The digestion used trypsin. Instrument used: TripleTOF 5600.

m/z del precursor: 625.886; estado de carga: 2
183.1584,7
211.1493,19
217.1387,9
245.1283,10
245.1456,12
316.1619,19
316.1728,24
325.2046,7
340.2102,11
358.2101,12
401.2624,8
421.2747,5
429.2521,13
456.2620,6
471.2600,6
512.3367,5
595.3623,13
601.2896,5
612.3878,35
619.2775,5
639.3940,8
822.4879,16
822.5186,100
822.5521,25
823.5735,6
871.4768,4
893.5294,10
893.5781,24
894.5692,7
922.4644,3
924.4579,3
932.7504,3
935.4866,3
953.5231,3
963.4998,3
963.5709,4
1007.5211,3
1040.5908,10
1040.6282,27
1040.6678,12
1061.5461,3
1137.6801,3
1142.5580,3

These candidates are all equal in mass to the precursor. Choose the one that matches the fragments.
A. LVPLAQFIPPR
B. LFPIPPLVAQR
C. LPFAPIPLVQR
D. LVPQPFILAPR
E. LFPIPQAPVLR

Answer: C
Matched b and y ions stand at 1 for A, 3 for B, 9 for C, 1 for D and 4 for E.

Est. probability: 99%
Peaks accounted for: 211.15 (b2), 217.14 (PF-CO internal), 245.13 (PF internal), 316.17 (PFA internal), 340.21 (b3-H2O), 358.21 (b3), 401.26 (a4), 429.25 (b4), 595.36 (y5-NH3), 612.39 (y5), 639.39 (b6), 822.52 (y7), 893.58 (y8), 894.57 (y8 isotope), 1040.63 (y9), 1137.68 (y10)